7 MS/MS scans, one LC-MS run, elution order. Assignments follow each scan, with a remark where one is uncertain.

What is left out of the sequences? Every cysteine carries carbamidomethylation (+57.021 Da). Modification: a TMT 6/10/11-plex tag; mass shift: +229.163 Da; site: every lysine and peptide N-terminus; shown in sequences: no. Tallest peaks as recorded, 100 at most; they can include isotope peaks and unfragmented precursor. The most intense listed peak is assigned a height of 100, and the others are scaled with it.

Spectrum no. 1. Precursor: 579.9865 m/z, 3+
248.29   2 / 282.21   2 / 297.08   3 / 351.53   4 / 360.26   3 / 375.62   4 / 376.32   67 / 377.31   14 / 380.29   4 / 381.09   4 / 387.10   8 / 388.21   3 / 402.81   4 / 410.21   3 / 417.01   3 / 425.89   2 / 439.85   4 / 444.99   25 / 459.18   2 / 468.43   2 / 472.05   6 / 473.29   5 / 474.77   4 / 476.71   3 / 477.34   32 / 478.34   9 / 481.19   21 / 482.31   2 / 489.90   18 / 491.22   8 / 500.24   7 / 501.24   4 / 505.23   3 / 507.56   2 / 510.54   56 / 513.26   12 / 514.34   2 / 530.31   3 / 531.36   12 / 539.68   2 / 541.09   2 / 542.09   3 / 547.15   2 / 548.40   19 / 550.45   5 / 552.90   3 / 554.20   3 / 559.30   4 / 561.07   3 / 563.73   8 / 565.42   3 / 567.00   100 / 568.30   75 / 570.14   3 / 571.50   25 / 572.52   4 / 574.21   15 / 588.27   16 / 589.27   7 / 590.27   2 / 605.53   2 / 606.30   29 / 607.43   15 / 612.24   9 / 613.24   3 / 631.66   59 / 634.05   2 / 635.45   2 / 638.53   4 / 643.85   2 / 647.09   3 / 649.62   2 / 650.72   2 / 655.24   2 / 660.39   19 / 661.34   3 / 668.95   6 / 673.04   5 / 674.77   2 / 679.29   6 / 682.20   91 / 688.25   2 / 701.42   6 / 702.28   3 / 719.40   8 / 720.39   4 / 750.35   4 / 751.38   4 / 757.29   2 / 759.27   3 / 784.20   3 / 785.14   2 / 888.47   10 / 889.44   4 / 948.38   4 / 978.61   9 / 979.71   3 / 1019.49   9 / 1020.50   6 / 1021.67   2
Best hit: ATGASAAEMIETK
Reliability: 0.99
Precursor mass error: -0.4 ppm
Intensity explained: 57%
Identified fragments: 376.32 (y1), 477.34 (y2), 606.30 (y3), 530.31 (b4), 888.47 (b8), 444.99 (b8++), 1019.49 (b9), 510.54 (b9++), 567.00 (b10++), 631.66 (b11++), 682.20 (b12++), 588.27 (y3-H2O), 701.42 (y4-H2O), 513.26 (b4-NH3), 574.21 (precursor-H2O+++), 377.31 (y1 iso1), 478.34 (y2 iso1), 514.34 (b4-NH3 iso1), 589.27 (y3-H2O iso1), 607.43 (y3 iso1), 702.28 (y4-H2O iso1), 889.44 (b8 iso1), 1020.50 (b9 iso1)

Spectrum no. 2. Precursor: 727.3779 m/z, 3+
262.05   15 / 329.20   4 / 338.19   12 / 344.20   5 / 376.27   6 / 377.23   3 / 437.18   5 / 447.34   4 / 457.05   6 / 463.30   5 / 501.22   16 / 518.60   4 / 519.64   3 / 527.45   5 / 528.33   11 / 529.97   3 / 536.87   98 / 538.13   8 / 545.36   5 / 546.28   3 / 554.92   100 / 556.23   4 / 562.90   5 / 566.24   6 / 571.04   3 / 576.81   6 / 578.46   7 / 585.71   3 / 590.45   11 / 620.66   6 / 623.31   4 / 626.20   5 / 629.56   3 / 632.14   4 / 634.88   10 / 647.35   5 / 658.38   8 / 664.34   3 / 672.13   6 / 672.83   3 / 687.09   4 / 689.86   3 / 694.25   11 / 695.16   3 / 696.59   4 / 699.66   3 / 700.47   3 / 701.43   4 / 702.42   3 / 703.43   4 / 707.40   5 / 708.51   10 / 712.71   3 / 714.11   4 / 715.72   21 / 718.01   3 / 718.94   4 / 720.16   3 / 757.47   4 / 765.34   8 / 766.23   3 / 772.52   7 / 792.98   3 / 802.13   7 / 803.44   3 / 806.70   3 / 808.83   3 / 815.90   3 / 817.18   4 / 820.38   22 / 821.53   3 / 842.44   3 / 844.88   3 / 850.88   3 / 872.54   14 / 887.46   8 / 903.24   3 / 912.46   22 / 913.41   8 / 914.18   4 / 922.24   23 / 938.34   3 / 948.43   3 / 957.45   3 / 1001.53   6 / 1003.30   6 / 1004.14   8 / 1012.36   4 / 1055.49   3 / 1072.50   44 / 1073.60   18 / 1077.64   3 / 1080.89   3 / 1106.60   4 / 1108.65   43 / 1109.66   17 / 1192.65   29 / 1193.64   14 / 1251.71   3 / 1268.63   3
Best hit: VTDINDNAPVFAQEVYR
Reliability: 0.99
Precursor mass error: +0.3 ppm
Intensity explained: 59%
Identified fragments: 338.19 (y2), 437.18 (y3), 566.24 (y4), 694.25 (y5), 765.34 (y6), 912.46 (y7), 1108.65 (y9), 554.92 (y9++), 590.45 (y10++), 647.35 (y11++), 329.20 (b1), 545.36 (b3), 658.38 (b4), 772.52 (b5), 887.46 (b6), 1001.53 (b7), 501.22 (b7++), 1072.50 (b8), 536.87 (b8++), 1268.63 (b10), 634.88 (b10++), 708.51 (b11++), 872.54 (b14++), 922.24 (b15++), 695.16 (y5 iso1), 766.23 (y6 iso1), 913.41 (y7 iso1), 1073.60 (b8 iso1), 1109.66 (y9 iso1)

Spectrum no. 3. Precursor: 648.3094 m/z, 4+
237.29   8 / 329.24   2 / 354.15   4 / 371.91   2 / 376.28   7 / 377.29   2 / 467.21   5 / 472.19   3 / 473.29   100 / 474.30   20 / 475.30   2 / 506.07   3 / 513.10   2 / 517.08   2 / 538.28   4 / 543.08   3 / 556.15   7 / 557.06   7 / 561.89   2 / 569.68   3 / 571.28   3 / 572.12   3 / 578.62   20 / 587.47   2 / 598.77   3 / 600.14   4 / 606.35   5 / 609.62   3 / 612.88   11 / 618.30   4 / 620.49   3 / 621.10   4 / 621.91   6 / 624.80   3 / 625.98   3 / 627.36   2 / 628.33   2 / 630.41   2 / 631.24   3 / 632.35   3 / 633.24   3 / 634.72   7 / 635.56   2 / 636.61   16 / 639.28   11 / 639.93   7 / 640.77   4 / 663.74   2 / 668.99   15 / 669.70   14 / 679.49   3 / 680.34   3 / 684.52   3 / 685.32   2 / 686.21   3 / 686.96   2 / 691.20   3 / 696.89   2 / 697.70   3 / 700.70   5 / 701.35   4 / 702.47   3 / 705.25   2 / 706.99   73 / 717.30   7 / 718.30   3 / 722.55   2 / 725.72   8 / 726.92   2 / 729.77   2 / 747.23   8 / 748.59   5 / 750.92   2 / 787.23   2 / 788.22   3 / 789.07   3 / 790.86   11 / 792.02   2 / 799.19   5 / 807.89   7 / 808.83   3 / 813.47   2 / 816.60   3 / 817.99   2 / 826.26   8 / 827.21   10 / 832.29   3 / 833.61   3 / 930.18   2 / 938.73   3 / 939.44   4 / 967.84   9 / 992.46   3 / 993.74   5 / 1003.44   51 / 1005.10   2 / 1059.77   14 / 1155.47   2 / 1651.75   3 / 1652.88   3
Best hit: DNDSESDYM(+15.99)FMAPGAGAIPK
Reliability: 0.55
Other contenders: DNDSESDYMFM(+15.99)APGAGAIPK - 0.35
Positional isomers that this scan does not fully resolve.
Identified fragments, assuming the first: 376.28 (y1), 473.29 (y2), 237.29 (y2++), 992.46 (b7), 1155.47 (b8), 578.62 (b8++), 790.86 (b11++), 1651.75 (b12), 967.84 (b16++), 1059.77 (b18++), 639.28 (y4-H2O), 636.61 (y11-NH3++), 377.29 (y1 iso1), 474.30 (y2 iso1), 1652.88 (b12 iso1)

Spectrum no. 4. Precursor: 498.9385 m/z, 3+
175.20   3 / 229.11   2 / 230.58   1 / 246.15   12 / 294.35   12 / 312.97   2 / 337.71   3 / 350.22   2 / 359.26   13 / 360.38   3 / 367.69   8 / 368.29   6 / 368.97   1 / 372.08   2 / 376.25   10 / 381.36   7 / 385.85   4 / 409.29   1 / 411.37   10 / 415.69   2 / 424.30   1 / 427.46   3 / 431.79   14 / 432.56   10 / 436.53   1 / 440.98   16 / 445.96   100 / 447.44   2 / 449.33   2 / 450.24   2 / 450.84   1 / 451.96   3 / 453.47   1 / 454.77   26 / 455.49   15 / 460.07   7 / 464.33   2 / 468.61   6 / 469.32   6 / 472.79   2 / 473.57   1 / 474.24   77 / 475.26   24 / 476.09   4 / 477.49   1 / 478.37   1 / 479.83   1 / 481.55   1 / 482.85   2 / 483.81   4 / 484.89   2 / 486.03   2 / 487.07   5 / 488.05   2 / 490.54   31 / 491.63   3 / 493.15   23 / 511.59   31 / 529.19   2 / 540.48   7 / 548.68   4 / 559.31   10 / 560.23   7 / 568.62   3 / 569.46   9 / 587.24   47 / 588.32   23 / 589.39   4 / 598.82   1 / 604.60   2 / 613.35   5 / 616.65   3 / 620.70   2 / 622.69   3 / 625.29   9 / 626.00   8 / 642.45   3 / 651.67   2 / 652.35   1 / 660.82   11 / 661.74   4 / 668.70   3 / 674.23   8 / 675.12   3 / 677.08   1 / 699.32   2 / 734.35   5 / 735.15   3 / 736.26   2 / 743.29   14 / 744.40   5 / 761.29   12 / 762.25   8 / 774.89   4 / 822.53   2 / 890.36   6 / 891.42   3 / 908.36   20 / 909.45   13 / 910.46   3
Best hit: ETVDSFLDLAR
Reliability: 0.99
Precursor mass error: +0.5 ppm
Intensity explained: 63%
Identified fragments: 175.20 (y1), 246.15 (y2), 474.24 (y4), 587.24 (y5), 294.35 (y5++), 734.35 (y6), 367.69 (y6++), 411.37 (y7++), 559.31 (b3), 674.23 (b4), 761.29 (b5), 908.36 (b6), 454.77 (b6++), 511.59 (b7++), 625.29 (b9++), 660.82 (b10++), 743.29 (b5-H2O), 445.96 (b6-H2O++), 359.26 (y3 or b1), 493.15 (precursor-H2O+++), 475.26 (y4 iso1), 588.32 (y5 iso1), 675.12 (b4 iso1), 735.15 (y6 iso1), 744.40 (b5-H2O iso1), 909.45 (b6 iso1)

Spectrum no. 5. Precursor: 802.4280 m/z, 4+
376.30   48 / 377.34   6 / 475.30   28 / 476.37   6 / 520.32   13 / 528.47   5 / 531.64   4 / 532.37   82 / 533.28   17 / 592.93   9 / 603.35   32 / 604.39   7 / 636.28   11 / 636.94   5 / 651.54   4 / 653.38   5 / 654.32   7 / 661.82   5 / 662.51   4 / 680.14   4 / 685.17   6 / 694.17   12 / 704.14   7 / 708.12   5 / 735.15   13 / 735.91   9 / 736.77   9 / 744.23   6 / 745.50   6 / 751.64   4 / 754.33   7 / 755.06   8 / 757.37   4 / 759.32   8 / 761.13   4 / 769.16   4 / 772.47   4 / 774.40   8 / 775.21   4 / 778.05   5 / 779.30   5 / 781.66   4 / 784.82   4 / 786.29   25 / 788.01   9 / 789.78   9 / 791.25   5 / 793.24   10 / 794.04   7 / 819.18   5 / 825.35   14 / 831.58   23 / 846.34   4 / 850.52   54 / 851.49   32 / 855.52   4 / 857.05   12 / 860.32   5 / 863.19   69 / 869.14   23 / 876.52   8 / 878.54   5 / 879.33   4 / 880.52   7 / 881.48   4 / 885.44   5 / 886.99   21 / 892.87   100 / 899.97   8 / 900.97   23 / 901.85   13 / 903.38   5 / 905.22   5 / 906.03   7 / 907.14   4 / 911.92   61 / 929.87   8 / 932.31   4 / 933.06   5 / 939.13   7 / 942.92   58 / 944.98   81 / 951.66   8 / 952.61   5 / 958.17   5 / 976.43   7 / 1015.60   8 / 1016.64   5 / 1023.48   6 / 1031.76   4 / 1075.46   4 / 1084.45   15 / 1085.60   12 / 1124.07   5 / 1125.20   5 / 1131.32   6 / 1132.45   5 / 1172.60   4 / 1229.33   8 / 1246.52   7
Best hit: APQVTESIESSELVTTCQAETLAGVK
Reliability: 0.90
Precursor mass error: +1.1 ppm
Intensity explained: 24%
Identified fragments: 376.30 (y1), 475.30 (y2), 532.37 (y3), 603.35 (y4), 855.52 (b6), 592.93 (b9++), 850.52 (b14++), 900.97 (b15++), 377.34 (y1 iso1), 476.37 (y2 iso1), 533.28 (y3 iso1), 604.39 (y4 iso1)

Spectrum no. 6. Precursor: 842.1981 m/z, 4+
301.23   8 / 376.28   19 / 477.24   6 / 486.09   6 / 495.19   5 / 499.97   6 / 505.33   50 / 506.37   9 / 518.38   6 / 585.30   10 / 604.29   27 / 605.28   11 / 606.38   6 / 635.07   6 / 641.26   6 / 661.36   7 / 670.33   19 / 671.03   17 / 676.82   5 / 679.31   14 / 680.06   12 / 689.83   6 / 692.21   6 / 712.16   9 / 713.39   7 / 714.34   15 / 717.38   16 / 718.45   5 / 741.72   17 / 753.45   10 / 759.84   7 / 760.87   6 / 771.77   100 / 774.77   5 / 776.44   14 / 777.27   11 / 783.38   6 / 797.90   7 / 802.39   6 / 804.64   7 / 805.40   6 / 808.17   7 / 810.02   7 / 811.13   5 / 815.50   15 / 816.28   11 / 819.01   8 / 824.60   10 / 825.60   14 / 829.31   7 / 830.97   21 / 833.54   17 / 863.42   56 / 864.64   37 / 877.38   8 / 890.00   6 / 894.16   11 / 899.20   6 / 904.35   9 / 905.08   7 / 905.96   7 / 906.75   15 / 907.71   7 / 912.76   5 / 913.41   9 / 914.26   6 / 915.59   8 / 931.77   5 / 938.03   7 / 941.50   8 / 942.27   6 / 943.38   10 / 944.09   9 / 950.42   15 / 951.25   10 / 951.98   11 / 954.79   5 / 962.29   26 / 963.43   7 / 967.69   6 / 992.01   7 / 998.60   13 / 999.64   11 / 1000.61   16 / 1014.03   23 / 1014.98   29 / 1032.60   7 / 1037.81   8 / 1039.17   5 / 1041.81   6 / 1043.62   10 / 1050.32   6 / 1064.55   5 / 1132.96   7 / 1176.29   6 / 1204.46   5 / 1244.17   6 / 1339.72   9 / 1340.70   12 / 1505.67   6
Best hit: APPPPSSPPPGGAPDGSEPSPDFPALLVEK
Reliability: 0.99
Precursor mass error: +1.1 ppm
Intensity explained: 34%
Identified fragments: 376.28 (y1), 505.33 (y2), 604.29 (y3), 717.38 (y4), 998.60 (y7), 679.31 (y10++), 771.77 (y12++), 1014.03 (y17++), 301.23 (b1), 495.19 (b3), 776.44 (b6), 863.42 (b7), 913.41 (b18++), 1340.70 (y10-NH3), 477.24 (b3-H2O), 506.37 (y2 iso1), 605.28 (y3 iso1), 718.45 (y4 iso1)

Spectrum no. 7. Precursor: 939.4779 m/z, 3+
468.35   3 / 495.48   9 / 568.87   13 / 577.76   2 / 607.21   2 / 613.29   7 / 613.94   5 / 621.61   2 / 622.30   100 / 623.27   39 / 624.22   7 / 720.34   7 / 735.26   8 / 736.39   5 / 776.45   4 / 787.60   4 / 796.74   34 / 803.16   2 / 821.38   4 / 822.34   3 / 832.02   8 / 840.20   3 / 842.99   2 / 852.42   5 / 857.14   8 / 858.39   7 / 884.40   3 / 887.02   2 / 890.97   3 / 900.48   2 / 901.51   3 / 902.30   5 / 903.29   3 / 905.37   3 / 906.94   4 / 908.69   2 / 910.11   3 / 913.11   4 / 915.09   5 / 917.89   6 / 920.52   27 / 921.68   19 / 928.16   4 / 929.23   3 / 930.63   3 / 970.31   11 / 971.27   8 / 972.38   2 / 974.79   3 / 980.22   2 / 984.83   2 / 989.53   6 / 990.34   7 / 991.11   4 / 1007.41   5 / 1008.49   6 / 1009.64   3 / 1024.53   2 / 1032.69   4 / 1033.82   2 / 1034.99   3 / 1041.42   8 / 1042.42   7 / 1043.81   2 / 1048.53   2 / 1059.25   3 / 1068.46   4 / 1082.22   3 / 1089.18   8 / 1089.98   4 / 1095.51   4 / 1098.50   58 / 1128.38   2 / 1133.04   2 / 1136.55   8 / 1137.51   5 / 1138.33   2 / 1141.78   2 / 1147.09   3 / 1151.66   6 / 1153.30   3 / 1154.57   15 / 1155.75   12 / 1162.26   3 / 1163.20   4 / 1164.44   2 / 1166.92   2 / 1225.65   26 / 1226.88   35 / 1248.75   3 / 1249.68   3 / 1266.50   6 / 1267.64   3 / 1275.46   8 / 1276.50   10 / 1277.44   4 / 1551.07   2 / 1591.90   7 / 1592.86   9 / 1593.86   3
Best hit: YVDLTVSFAPDIDGDEDLPGPPVR
Reliability: 0.99
Precursor mass error: -0.0 ppm
Intensity explained: 52%
Identified fragments: 468.35 (y4), 622.30 (y6), 735.26 (y7), 1266.50 (y12), 796.74 (y15++), 832.02 (y16++), 905.37 (y17++), 607.21 (b3), 720.34 (b4), 821.38 (b5), 920.52 (b6), 1154.57 (b8), 1225.65 (b9), 1041.42 (b17++), 1098.50 (b18++), 1136.55 (b8-H2O), 623.27 (y6 iso1), 736.39 (y7 iso1), 921.68 (b6 iso1), 1155.75 (b8 iso1), 1267.64 (y12 iso1)

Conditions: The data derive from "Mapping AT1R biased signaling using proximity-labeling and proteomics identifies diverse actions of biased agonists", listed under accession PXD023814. Organism(s): Homo sapiens. Sample details: material: cells (streptavidin-enriched proximity-labeled proteins); genotype: doxycycline-inducible AT1R-APEX overexpression; extract: biotin-streptavidin enrichment; method: TMT multiplexed labeling, Orbitrap. Digestion protease: trypsin. Method used for fragmentation: CID. The fragment scans are low resolution (about ±0.5 m/z).